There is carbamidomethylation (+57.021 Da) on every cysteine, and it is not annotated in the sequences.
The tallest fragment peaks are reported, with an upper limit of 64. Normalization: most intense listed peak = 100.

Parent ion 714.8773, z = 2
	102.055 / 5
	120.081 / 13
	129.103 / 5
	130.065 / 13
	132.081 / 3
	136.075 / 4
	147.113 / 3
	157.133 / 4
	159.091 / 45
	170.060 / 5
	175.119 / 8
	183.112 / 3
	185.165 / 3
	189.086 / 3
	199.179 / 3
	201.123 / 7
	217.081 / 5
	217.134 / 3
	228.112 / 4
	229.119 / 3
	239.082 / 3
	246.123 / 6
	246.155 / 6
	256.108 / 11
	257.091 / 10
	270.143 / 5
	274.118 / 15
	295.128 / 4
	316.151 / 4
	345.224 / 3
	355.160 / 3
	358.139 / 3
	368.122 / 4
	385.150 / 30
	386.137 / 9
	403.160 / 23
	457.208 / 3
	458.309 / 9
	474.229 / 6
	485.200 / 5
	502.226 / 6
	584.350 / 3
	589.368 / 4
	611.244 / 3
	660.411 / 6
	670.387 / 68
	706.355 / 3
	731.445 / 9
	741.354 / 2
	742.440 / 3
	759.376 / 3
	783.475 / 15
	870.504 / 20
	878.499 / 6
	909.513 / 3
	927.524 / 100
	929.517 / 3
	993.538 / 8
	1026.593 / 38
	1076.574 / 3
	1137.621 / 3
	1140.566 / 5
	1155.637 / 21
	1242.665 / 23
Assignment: WSEVGSLPDLVAR (firm)
Formula: C64H101N17O20; Matched intensity: 73%; Bonds covered: 11 of 12; Residues the ladder does not order: P8-D9
Interpreted peaks:
	102.055 / 5 imm. E
	120.081 / 13 n/a
	129.103 / 5 n/a
	130.065 / 13 n/a
	132.081 / 3 n/a
	136.075 / 4 n/a
	147.113 / 3 n/a
	157.133 / 4 n/a
	159.091 / 45 imm. W
	170.060 / 5 n/a
	175.119 / 8 y_1
	183.112 / 3 int(SL-H2O)
	185.165 / 3 n/a
	189.086 / 3 n/a
	199.179 / 3 n/a
	201.123 / 7 int(SL)
	217.081 / 5 int(SE)
	217.134 / 3 n/a
	228.112 / 4 n/a
	229.119 / 3 int(EV)
	239.082 / 3 n/a
	246.123 / 6 a_2
	246.155 / 6 y_2
	256.108 / 11 b_2-H2O
	257.091 / 10 n/a
	270.143 / 5 n/a
	274.118 / 15 b_2
	295.128 / 4 n/a
	316.151 / 4 int(SEV)
	345.224 / 3 y_3
	355.160 / 3 n/a
	358.139 / 3 n/a
	368.122 / 4 n/a
	385.150 / 30 b_3-H2O
	386.137 / 9 n/a
	403.160 / 23 b_3
	457.208 / 3 n/a
	458.309 / 9 y_4
	474.229 / 6 n/a
	485.200 / 5 n/a
	502.226 / 6 b_4
	584.350 / 3 n/a
	589.368 / 4 n/a
	611.244 / 3 n/a
	660.411 / 6 n/a
	670.387 / 68 y_6
	706.355 / 3 n/a
	731.445 / 9 n/a
	741.354 / 2 b_7-H2O
	742.440 / 3 n/a
	759.376 / 3 n/a
	783.475 / 15 y_7
	870.504 / 20 y_8
	878.499 / 6 n/a
	909.513 / 3 y_9-H2O
	927.524 / 100 y_9
	929.517 / 3 n/a
	993.538 / 8 n/a
	1026.593 / 38 y_10
	1076.574 / 3 n/a
	1137.621 / 3 y_11-H2O
	1140.566 / 5 n/a
	1155.637 / 21 y_11
	1242.665 / 23 y_12
Further peaks fit a co-eluting peptide: STVM[Oxidation]DFAASTLLR (2+), giving 189.09 (b_2) | 589.37 (y_5) | 731.45 (y_7) | 993.54 (y_9) | 1140.57 (y_10)

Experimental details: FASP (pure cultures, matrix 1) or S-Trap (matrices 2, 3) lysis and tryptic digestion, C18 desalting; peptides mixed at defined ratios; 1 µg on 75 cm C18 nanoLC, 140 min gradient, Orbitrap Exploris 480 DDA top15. The enzyme used for digestion was trypsin. Fragmentation by HCD; spectra measured on Orbitrap Exploris 480.